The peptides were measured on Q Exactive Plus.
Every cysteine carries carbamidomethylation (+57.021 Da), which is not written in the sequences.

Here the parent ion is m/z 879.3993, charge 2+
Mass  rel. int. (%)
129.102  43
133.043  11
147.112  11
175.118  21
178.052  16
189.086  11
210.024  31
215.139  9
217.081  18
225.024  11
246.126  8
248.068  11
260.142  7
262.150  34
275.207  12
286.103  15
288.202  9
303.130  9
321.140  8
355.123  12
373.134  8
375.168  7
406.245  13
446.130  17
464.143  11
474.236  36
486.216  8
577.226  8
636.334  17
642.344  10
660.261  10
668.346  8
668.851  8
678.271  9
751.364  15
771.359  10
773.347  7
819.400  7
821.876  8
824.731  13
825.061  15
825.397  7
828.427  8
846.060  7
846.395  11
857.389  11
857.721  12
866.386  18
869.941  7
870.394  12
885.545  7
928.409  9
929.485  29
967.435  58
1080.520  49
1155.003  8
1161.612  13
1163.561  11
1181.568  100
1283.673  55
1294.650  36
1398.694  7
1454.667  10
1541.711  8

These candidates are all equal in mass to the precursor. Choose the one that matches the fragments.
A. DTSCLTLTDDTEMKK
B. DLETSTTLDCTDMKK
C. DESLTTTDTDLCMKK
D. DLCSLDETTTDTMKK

A
Matching the b and y ions to the spectrum gives 18 for A, 4 for B, 4 for C and 4 for D.

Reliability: almost certain, 99%
Peaks accounted for: y1-H2O = 129.102, immonium C(cam) = 133.043, y1 = 147.112, a2 = 189.086, int. LT = 215.139, b2 = 217.081, int. SC = 248.068, int. MK = 260.142, y2 = 275.207, b3-H2O = 286.103, int. CLT = 375.168, y3 = 406.245, b4-H2O = 446.130, b4 = 464.143, b5 = 577.226, y5 = 636.334, b6-H2O = 660.261, b6 = 678.271, y6 = 751.364, y13++ = 771.359, b7-H2O = 773.347, y14++ = 821.876, y7 = 866.386, p-H2O++ = 870.394, y8 = 967.435, y9 = 1080.520, y10-H2O = 1163.561, y10 = 1181.568, y11 = 1294.650, y12 = 1454.667, y13 = 1541.711